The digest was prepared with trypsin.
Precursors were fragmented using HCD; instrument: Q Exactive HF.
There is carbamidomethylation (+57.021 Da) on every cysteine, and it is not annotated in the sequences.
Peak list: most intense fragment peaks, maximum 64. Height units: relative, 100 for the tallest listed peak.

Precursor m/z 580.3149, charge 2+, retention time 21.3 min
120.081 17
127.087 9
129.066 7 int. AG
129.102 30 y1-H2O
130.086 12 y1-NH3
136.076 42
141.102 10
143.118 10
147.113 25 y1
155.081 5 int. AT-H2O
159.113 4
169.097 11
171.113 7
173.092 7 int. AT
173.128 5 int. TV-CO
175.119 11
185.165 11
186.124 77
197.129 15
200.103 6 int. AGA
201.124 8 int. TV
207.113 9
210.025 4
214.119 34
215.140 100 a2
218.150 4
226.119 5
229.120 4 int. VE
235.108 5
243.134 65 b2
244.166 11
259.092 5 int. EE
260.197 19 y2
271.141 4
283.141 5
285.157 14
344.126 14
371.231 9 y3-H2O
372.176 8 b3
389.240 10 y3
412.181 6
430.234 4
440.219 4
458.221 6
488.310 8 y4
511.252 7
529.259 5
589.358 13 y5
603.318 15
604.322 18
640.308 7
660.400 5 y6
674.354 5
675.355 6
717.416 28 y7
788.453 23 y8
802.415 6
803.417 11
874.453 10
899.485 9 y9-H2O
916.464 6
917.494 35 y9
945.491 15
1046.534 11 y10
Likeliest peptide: LEEAGATVELK
Certainty: high, 99%
Not ruled out: none
Elemental formula: C50H86N12O19; Precursor mass error: +1.7 ppm; Bond coverage: 10 of 10; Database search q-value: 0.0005; Residues the ladder does not order: none